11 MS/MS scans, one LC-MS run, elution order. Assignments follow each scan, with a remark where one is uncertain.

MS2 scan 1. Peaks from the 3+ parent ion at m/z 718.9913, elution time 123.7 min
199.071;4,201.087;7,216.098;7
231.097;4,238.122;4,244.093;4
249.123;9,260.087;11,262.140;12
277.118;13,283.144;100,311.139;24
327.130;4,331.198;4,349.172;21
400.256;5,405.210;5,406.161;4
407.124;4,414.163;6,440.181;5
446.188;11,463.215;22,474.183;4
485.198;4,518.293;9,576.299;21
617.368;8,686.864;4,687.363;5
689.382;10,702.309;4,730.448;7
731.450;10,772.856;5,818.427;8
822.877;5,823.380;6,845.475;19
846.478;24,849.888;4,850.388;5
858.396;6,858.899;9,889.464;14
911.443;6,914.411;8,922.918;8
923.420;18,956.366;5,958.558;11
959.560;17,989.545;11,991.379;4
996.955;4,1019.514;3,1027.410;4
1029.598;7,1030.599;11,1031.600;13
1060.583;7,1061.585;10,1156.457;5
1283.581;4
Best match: unidentified

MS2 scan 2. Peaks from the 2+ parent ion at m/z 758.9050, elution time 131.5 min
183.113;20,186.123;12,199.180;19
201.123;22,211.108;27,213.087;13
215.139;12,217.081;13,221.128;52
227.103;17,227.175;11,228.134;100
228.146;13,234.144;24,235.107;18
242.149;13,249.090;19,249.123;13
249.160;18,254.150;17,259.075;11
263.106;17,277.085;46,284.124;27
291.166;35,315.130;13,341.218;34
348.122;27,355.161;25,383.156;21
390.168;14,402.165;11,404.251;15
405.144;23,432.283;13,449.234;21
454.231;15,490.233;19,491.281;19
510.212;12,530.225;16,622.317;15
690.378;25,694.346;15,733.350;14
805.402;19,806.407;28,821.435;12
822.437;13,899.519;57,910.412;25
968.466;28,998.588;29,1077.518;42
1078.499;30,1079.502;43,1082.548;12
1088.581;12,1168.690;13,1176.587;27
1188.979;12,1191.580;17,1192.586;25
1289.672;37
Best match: VQLVGDD[-18.0106]LFVTNSK 20% / VQLVGD[-18.0106]DLFVTNSK 20% / another sequence or form 60%
Ion assignments (top candidate):
183.113;20 [unassigned],186.123;12 [unassigned],199.180;19 [unassigned]
201.123;22 [unassigned],211.108;27 [b_2-NH3],213.087;13 [unassigned]
215.139;12 [unassigned],217.081;13 [unassigned],221.128;52 [unassigned]
227.103;17 [unassigned],227.175;11 [unassigned],228.134;100 [b_2]
228.146;13 [unassigned],234.144;24 [y_2],235.107;18 [unassigned]
242.149;13 [unassigned],249.090;19 [unassigned],249.123;13 [unassigned]
249.160;18 [unassigned],254.150;17 [unassigned],259.075;11 [unassigned]
263.106;17 [unassigned],277.085;46 [unassigned],284.124;27 [unassigned]
291.166;35 [unassigned],315.130;13 [unassigned],341.218;34 [b_3]
348.122;27 [unassigned],355.161;25 [unassigned],383.156;21 [GDD[-18.0106]L internal]
390.168;14 [unassigned],402.165;11 [unassigned],404.251;15 [unassigned]
405.144;23 [unassigned],432.283;13 [unassigned],449.234;21 [y_4]
454.231;15 [unassigned],490.233;19 [unassigned],491.281;19 [unassigned]
510.212;12 [unassigned],530.225;16 [unassigned],622.317;15 [unassigned]
690.378;25 [unassigned],694.346;15 [unassigned],733.350;14 [unassigned]
805.402;19 [b_8-NH3],806.407;28 [unassigned],821.435;12 [unassigned]
822.437;13 [b_8],899.519;57 [unassigned],910.412;25 [unassigned]
968.466;28 [unassigned],998.588;29 [unassigned],1077.518;42 [y_10]
1078.499;30 [unassigned],1079.502;43 [unassigned],1082.548;12 [unassigned]
1088.581;12 [unassigned],1168.690;13 [unassigned],1176.587;27 [y_11]
1188.979;12 [unassigned],1191.580;17 [unassigned],1192.586;25 [unassigned]
1289.672;37 [y_12]

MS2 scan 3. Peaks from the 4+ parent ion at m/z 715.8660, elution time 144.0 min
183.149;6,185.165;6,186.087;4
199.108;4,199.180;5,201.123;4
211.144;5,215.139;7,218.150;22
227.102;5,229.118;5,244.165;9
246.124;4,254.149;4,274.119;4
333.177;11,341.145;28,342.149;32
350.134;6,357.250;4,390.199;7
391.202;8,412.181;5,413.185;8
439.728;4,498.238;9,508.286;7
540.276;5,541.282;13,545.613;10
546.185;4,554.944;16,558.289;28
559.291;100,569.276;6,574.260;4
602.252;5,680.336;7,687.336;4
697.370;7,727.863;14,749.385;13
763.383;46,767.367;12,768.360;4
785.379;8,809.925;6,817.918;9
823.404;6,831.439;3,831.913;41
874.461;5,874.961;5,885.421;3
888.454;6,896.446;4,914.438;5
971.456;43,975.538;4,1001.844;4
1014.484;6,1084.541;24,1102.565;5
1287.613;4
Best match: RPTVSEDGEVRVEAHIIGFSGDLYGR at M+1 90%
Modified residues: none | Elemental formula: C124H195N37O41
Ion assignments:
183.149;6 [unassigned],185.165;6 [unassigned],186.087;4 [unassigned]
199.108;4 [unassigned],199.180;5 [unassigned],201.123;4 [unassigned]
211.144;5 [unassigned],215.139;7 [unassigned],218.150;22 [unassigned]
227.102;5 [unassigned],229.118;5 [unassigned],244.165;9 [unassigned]
246.124;4 [unassigned],254.149;4 [unassigned],274.119;4 [unassigned]
333.177;11 [unassigned],341.145;28 [unassigned],342.149;32 [unassigned]
350.134;6 [unassigned],357.250;4 [unassigned],390.199;7 [unassigned]
391.202;8 [unassigned],412.181;5 [unassigned],413.185;8 [unassigned]
439.728;4 [unassigned],498.238;9 [unassigned],508.286;7 [y_4]
540.276;5 [unassigned],541.282;13 [unassigned],545.613;10 [unassigned]
546.185;4 [unassigned],554.944;16 [b_15+++],558.289;28 [unassigned]
559.291;100 [unassigned],569.276;6 [unassigned],574.260;4 [unassigned]
602.252;5 [unassigned],680.336;7 [y_6],687.336;4 [unassigned]
697.370;7 [unassigned],727.863;14 [b_13++],749.385;13 [unassigned]
763.383;46 [b_14++],767.367;12 [y_7],768.360;4 [unassigned]
785.379;8 [b_7],809.925;6 [unassigned],817.918;9 [unassigned]
823.404;6 [b_15-NH3++],831.439;3 [unassigned],831.913;41 [b_15++]
874.461;5 [unassigned],874.961;5 [unassigned],885.421;3 [unassigned]
888.454;6 [b_16++],896.446;4 [unassigned],914.438;5 [y_8]
971.456;43 [unassigned],975.538;4 [unassigned],1001.844;4 [unassigned]
1014.484;6 [unassigned],1084.541;24 [y_10],1102.565;5 [unassigned]
1287.613;4 [unassigned]

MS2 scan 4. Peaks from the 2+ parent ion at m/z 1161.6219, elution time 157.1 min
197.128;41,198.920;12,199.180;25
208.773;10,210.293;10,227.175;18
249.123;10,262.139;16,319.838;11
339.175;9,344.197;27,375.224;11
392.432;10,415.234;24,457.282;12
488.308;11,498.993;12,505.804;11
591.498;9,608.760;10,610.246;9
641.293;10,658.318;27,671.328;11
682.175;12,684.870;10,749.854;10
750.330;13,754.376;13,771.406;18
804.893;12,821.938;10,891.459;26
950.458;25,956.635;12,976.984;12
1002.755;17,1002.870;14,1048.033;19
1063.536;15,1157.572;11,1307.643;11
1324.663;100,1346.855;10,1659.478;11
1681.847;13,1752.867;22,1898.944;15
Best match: LLPVFANELPAHQGMQSLIDK at M+1 90%
Modified residues: none | Elemental formula: C105H169N27O30S
Ion assignments:
197.128;41 [unassigned],198.920;12 [unassigned],199.180;25 [a_2]
208.773;10 [unassigned],210.293;10 [unassigned],227.175;18 [b_2]
249.123;10 [unassigned],262.139;16 [y_2],319.838;11 [unassigned]
339.175;9 [unassigned],344.197;27 [PVF internal],375.224;11 [y_3]
392.432;10 [unassigned],415.234;24 [PVFA internal],457.282;12 [LPVF internal]
488.308;11 [y_4],498.993;12 [unassigned],505.804;11 [unassigned]
591.498;9 [unassigned],608.760;10 [unassigned],610.246;9 [unassigned]
641.293;10 [unassigned],658.318;27 [PVFANE internal],671.328;11 [unassigned]
682.175;12 [unassigned],684.870;10 [unassigned],749.854;10 [unassigned]
750.330;13 [unassigned],754.376;13 [unassigned],771.406;18 [unassigned]
804.893;12 [unassigned],821.938;10 [unassigned],891.459;26 [y_8]
950.458;25 [unassigned],956.635;12 [unassigned],976.984;12 [unassigned]
1002.755;17 [unassigned],1002.870;14 [unassigned],1048.033;19 [y_19++]
1063.536;15 [unassigned],1157.572;11 [unassigned],1307.643;11 [y_12-NH3]
1324.663;100 [y_12],1346.855;10 [unassigned],1659.478;11 [unassigned]
1681.847;13 [unassigned],1752.867;22 [unassigned],1898.944;15 [y_17]

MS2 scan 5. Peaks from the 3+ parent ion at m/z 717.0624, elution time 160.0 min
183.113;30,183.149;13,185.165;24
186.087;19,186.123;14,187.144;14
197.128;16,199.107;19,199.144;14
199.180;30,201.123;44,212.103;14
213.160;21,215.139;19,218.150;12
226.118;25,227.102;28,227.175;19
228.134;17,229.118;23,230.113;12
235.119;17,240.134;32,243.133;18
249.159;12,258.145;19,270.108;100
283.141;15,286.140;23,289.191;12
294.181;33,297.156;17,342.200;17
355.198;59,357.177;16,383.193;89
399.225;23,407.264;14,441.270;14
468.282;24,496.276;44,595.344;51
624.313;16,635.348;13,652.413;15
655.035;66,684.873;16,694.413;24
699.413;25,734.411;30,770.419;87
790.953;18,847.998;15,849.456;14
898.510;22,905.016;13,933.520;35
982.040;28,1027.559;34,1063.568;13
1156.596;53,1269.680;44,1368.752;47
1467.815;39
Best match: GGAPGDLIVVIEEKPHELFK at M+1 99%
Modified residues: none | Elemental formula: C99H158N24O29
Ion assignments:
183.113;30 [unassigned],183.149;13 [unassigned],185.165;24 [unassigned]
186.087;19 [b_3],186.123;14 [unassigned],187.144;14 [unassigned]
197.128;16 [unassigned],199.107;19 [unassigned],199.144;14 [unassigned]
199.180;30 [unassigned],201.123;44 [unassigned],212.103;14 [unassigned]
213.160;21 [unassigned],215.139;19 [unassigned],218.150;12 [unassigned]
226.118;25 [GAP internal],227.102;28 [unassigned],227.175;19 [unassigned]
228.134;17 [unassigned],229.118;23 [unassigned],230.113;12 [unassigned]
235.119;17 [unassigned],240.134;32 [unassigned],243.133;18 [unassigned]
249.159;12 [unassigned],258.145;19 [unassigned],270.108;100 [PGD internal]
283.141;15 [b_4],286.140;23 [GDL internal],289.191;12 [unassigned]
294.181;33 [y_2],297.156;17 [unassigned],342.200;17 [DLI internal]
355.198;59 [EKP internal],357.177;16 [unassigned],383.193;89 [PGDL internal]
399.225;23 [GDLI internal],407.264;14 [y_3],441.270;14 [DLIV internal]
468.282;24 [unassigned],496.276;44 [PGDLI internal],595.344;51 [PGDLIV internal]
624.313;16 [PHELF internal],635.348;13 [y_10++],652.413;15 [unassigned]
655.035;66 [y_17+++],684.873;16 [y_11++],694.413;24 [unassigned]
699.413;25 [unassigned],734.411;30 [y_12++],770.419;87 [y_6]
790.953;18 [y_13++],847.998;15 [unassigned],849.456;14 [unassigned]
898.510;22 [y_7],905.016;13 [y_15++],933.520;35 [y_16++]
982.040;28 [y_17++],1027.559;34 [y_8],1063.568;13 [unassigned]
1156.596;53 [y_9],1269.680;44 [y_10],1368.752;47 [y_11]
1467.815;39 [y_12]

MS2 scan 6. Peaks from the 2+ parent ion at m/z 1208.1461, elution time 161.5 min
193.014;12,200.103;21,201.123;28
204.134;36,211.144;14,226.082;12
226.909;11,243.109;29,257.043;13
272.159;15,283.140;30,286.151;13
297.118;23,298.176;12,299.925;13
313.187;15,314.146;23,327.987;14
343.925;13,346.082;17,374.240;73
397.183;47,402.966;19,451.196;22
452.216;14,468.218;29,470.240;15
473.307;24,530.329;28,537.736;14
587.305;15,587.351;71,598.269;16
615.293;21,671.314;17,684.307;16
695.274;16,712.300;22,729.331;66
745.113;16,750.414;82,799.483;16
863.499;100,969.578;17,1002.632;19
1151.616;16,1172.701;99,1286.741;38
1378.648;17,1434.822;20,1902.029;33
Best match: SIAQNPGQNAFNPLVIYGGVGLGK at M+1 85% / another sequence or form 15%
Modified residues: none | Elemental formula: C109H172N30O32
Ion assignments:
193.014;12 [unassigned],200.103;21 [AQ internal],201.123;28 [b_2]
204.134;36 [y_2],211.144;14 [PL internal],226.082;12 [unassigned]
226.909;11 [unassigned],243.109;29 [QN internal],257.043;13 [unassigned]
272.159;15 [b_3],283.140;30 [PGQ internal],286.151;13 [unassigned]
297.118;23 [unassigned],298.176;12 [unassigned],299.925;13 [unassigned]
313.187;15 [IAQ internal],314.146;23 [AQN internal],327.987;14 [unassigned]
343.925;13 [unassigned],346.082;17 [unassigned],374.240;73 [y_4]
397.183;47 [QNPG internal],402.966;19 [unassigned],451.196;22 [unassigned]
452.216;14 [unassigned],468.218;29 [PGQNA internal],470.240;15 [unassigned]
473.307;24 [y_5],530.329;28 [y_6],537.736;14 [unassigned]
587.305;15 [unassigned],587.351;71 [y_7],598.269;16 [unassigned]
615.293;21 [unassigned],671.314;17 [unassigned],684.307;16 [unassigned]
695.274;16 [unassigned],712.300;22 [unassigned],729.331;66 [unassigned]
745.113;16 [unassigned],750.414;82 [y_8],799.483;16 [unassigned]
863.499;100 [y_9],969.578;17 [unassigned],1002.632;19 [unassigned]
1151.616;16 [unassigned],1172.701;99 [y_12],1286.741;38 [y_13]
1378.648;17 [unassigned],1434.822;20 [unassigned],1902.029;33 [unassigned]

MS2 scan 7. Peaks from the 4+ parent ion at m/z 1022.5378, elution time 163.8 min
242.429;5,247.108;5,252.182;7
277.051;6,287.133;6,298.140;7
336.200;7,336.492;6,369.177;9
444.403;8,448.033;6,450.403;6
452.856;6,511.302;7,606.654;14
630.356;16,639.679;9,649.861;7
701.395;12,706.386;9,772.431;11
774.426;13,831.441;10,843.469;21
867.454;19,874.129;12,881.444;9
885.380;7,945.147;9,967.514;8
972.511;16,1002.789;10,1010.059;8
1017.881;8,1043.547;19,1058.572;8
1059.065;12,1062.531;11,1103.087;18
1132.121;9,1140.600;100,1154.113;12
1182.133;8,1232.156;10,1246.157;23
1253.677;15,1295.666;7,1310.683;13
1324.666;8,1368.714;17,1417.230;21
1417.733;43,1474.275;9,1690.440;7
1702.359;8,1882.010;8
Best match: RRPVPVAGSEFTLHADTVISATGQQVDLPAEAAAGIGVER at M+1 55% / RRPVPVAGSEFTLHADTVISATGQQ[+0.9840]VDLPAEAAAGIGVER 30% / RRPVPVAGSEFTLHADTVISATGQ[+0.9840]QVDLPAEAAAGIGVER 5%
Ion assignments (top candidate):
242.429;5 [unassigned],247.108;5 [unassigned],252.182;7 [unassigned]
277.051;6 [unassigned],287.133;6 [y_2-NH3],298.140;7 [PAE internal]
336.200;7 [unassigned],336.492;6 [unassigned],369.177;9 [PAEA internal]
444.403;8 [unassigned],448.033;6 [unassigned],450.403;6 [unassigned]
452.856;6 [unassigned],511.302;7 [unassigned],606.654;14 [unassigned]
630.356;16 [y_6],639.679;9 [unassigned],649.861;7 [unassigned]
701.395;12 [y_7],706.386;9 [unassigned],772.431;11 [y_8]
774.426;13 [b_14++],831.441;10 [unassigned],843.469;21 [y_9]
867.454;19 [b_16++],874.129;12 [unassigned],881.444;9 [unassigned]
885.380;7 [unassigned],945.147;9 [unassigned],967.514;8 [b_18++]
972.511;16 [y_10],1002.789;10 [unassigned],1010.059;8 [unassigned]
1017.881;8 [unassigned],1043.547;19 [y_11],1058.572;8 [b_20-H2O++]
1059.065;12 [b_20-NH3++],1062.531;11 [unassigned],1103.087;18 [b_21++]
1132.121;9 [unassigned],1140.600;100 [y_12],1154.113;12 [unassigned]
1182.133;8 [b_23++],1232.156;10 [unassigned],1246.157;23 [b_24++]
1253.677;15 [y_13],1295.666;7 [unassigned],1310.683;13 [y_39+++]
1324.666;8 [unassigned],1368.714;17 [y_14],1417.230;21 [b_27++]
1417.733;43 [b_27++ M+1],1474.275;9 [unassigned],1690.440;7 [unassigned]
1702.359;8 [unassigned],1882.010;8 [unassigned]

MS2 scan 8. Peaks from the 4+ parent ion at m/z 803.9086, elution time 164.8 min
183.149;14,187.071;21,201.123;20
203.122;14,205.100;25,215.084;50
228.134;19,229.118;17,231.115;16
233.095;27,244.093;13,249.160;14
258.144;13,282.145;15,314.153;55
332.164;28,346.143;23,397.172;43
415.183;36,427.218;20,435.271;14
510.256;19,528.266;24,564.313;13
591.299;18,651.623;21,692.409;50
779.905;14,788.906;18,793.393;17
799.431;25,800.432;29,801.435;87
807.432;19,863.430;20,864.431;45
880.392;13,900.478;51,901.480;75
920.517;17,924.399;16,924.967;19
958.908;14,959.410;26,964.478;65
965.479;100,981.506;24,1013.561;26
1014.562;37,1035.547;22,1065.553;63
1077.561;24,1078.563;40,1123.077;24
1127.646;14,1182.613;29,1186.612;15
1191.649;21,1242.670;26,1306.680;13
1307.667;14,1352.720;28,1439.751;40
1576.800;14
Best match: MTVMVDYKNPALGSQHSGLFDLDKEFLR at M+1 85% / another sequence or form 15%
Modified residues: none | Elemental formula: C143H223N37O43S2
Ion assignments:
183.149;14 [unassigned],187.071;21 [unassigned],201.123;20 [unassigned]
203.122;14 [unassigned],205.100;25 [a_2],215.084;50 [b_2-H2O]
228.134;19 [unassigned],229.118;17 [unassigned],231.115;16 [unassigned]
233.095;27 [b_2],244.093;13 [unassigned],249.160;14 [unassigned]
258.144;13 [LGS internal],282.145;15 [unassigned],314.153;55 [b_3-H2O]
332.164;28 [b_3],346.143;23 [MVD internal],397.172;43 [unassigned]
415.183;36 [unassigned],427.218;20 [unassigned],435.271;14 [y_3]
510.256;19 [unassigned],528.266;24 [unassigned],564.313;13 [y_4]
591.299;18 [unassigned],651.623;21 [unassigned],692.409;50 [y_5]
779.905;14 [y_13-H2O++],788.906;18 [y_13++],793.393;17 [unassigned]
799.431;25 [unassigned],800.432;29 [unassigned],801.435;87 [unassigned]
807.432;19 [y_6],863.430;20 [unassigned],864.431;45 [unassigned]
880.392;13 [unassigned],900.478;51 [unassigned],901.480;75 [unassigned]
920.517;17 [y_7],924.399;16 [unassigned],924.967;19 [y_16++]
958.908;14 [unassigned],959.410;26 [unassigned],964.478;65 [unassigned]
965.479;100 [unassigned],981.506;24 [y_17++],1013.561;26 [unassigned]
1014.562;37 [unassigned],1035.547;22 [y_8],1065.553;63 [y_19++]
1077.561;24 [unassigned],1078.563;40 [unassigned],1123.077;24 [unassigned]
1127.646;14 [unassigned],1182.613;29 [y_9],1186.612;15 [y_21++]
1191.649;21 [unassigned],1242.670;26 [unassigned],1306.680;13 [unassigned]
1307.667;14 [unassigned],1352.720;28 [y_11],1439.751;40 [y_12]
1576.800;14 [y_13]

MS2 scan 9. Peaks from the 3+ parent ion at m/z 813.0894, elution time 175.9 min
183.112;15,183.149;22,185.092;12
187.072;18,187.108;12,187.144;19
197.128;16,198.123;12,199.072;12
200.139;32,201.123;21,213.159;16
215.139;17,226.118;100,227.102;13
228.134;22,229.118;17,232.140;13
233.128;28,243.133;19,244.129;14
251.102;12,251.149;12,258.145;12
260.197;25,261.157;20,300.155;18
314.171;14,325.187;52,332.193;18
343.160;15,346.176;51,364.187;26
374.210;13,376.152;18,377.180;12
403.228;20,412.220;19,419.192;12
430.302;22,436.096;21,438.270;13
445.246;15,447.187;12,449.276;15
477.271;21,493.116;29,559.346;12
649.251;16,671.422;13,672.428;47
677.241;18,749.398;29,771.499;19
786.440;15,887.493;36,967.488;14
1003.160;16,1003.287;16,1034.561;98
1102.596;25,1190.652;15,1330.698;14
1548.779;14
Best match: ISYLPQVSPYDADDTVLEAVLK at M+1 90%
Modified residues: none | Elemental formula: C111H174N24O37
Ion assignments:
183.112;15 [b_2-H2O],183.149;22 [unassigned],185.092;12 [unassigned]
187.072;18 [unassigned],187.108;12 [unassigned],187.144;19 [unassigned]
197.128;16 [unassigned],198.123;12 [unassigned],199.072;12 [unassigned]
200.139;32 [unassigned],201.123;21 [b_2],213.159;16 [unassigned]
215.139;17 [unassigned],226.118;100 [unassigned],227.102;13 [unassigned]
228.134;22 [unassigned],229.118;17 [unassigned],232.140;13 [unassigned]
233.128;28 [unassigned],243.133;19 [unassigned],244.129;14 [unassigned]
251.102;12 [unassigned],251.149;12 [unassigned],258.145;12 [unassigned]
260.197;25 [y_2],261.157;20 [unassigned],300.155;18 [EAV internal]
314.171;14 [LEA internal],325.187;52 [PQV internal],332.193;18 [unassigned]
343.160;15 [unassigned],346.176;51 [b_3-H2O],364.187;26 [b_3]
374.210;13 [YLP internal],376.152;18 [PYD internal],377.180;12 [unassigned]
403.228;20 [unassigned],412.220;19 [PQVS internal],419.192;12 [unassigned]
430.302;22 [y_4],436.096;21 [unassigned],438.270;13 [LPQV internal]
445.246;15 [unassigned],447.187;12 [PYDA internal],449.276;15 [a_4]
477.271;21 [b_4],493.116;29 [unassigned],559.346;12 [y_5]
649.251;16 [unassigned],671.422;13 [unassigned],672.428;47 [y_6]
677.241;18 [PYDADD internal],749.398;29 [unassigned],771.499;19 [y_7]
786.440;15 [unassigned],887.493;36 [unassigned],967.488;14 [unassigned]
1003.160;16 [unassigned],1003.287;16 [unassigned],1034.561;98 [unassigned]
1102.596;25 [y_10],1190.652;15 [unassigned],1330.698;14 [unassigned]
1548.779;14 [y_14]

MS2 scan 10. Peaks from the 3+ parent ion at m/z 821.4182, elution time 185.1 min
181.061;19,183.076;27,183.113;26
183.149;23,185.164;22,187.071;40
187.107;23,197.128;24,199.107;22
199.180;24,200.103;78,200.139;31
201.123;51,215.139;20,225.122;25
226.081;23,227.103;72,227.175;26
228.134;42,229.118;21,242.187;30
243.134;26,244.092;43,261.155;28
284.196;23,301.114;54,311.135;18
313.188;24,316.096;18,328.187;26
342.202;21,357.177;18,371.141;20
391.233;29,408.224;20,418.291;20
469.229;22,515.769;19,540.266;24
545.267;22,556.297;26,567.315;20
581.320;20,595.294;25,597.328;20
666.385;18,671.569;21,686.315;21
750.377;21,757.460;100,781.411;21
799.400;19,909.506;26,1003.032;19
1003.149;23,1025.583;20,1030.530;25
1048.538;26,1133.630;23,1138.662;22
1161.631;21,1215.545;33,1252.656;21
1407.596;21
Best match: KLRDDVFSSIIEMQLDYFNK at M+1 60% / another sequence or form 40%
Ion assignments:
181.061;19 [unassigned],183.076;27 [unassigned],183.113;26 [unassigned]
183.149;23 [unassigned],185.164;22 [unassigned],187.071;40 [unassigned]
187.107;23 [unassigned],197.128;24 [unassigned],199.107;22 [unassigned]
199.180;24 [unassigned],200.103;78 [unassigned],200.139;31 [unassigned]
201.123;51 [unassigned],215.139;20 [unassigned],225.122;25 [unassigned]
226.081;23 [unassigned],227.103;72 [unassigned],227.175;26 [unassigned]
228.134;42 [unassigned],229.118;21 [unassigned],242.187;30 [b_2]
243.134;26 [unassigned],244.092;43 [unassigned],261.155;28 [y_2]
284.196;23 [unassigned],301.114;54 [unassigned],311.135;18 [unassigned]
313.188;24 [unassigned],316.096;18 [unassigned],328.187;26 [unassigned]
342.202;21 [unassigned],357.177;18 [unassigned],371.141;20 [unassigned]
391.233;29 [unassigned],408.224;20 [y_3],418.291;20 [unassigned]
469.229;22 [unassigned],515.769;19 [b_9-H2O++],540.266;24 [unassigned]
545.267;22 [unassigned],556.297;26 [unassigned],567.315;20 [unassigned]
581.320;20 [b_10++],595.294;25 [unassigned],597.328;20 [unassigned]
666.385;18 [unassigned],671.569;21 [unassigned],686.315;21 [y_5]
750.377;21 [unassigned],757.460;100 [unassigned],781.411;21 [unassigned]
799.400;19 [y_6],909.506;26 [unassigned],1003.032;19 [unassigned]
1003.149;23 [unassigned],1025.583;20 [unassigned],1030.530;25 [b_9-H2O]
1048.538;26 [b_9],1133.630;23 [a_10],1138.662;22 [unassigned]
1161.631;21 [b_10],1215.545;33 [unassigned],1252.656;21 [unassigned]
1407.596;21 [unassigned]

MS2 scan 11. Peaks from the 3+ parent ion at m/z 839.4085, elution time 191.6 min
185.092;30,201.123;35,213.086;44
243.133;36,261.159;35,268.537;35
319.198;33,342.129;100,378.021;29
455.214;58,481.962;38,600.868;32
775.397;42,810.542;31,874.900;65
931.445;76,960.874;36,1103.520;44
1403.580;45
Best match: LSPDELLFVVDSMMGQEAVNTAK and a sodium ion in place of a proton (+21.982 Da), position not fixed by the fragments 40% / another sequence or form 60%
Ion assignments:
185.092;30 [unassigned],201.123;35 [b_2],213.086;44 [unassigned]
243.133;36 [unassigned],261.159;35 [unassigned],268.537;35 [unassigned]
319.198;33 [y_3],342.129;100 [PDE internal],378.021;29 [unassigned]
455.214;58 [PDEL internal],481.962;38 [unassigned],600.868;32 [unassigned]
775.397;42 [unassigned],810.542;31 [unassigned],874.900;65 [y_16++]
931.445;76 [y_17++],960.874;36 [unassigned],1103.520;44 [unassigned]
1403.580;45 [y_13]

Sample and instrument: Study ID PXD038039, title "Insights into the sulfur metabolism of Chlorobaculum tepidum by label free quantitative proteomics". The material is from Chlorobaculum tepidum TLS. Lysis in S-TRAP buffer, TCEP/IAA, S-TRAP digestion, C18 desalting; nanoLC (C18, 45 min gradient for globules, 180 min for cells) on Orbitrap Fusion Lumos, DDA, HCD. Experimental condition: material: whole cell lysate; time: 20 hours post incubation. Proteolytic enzyme: trypsin. MS2 fragmentation method: HCD.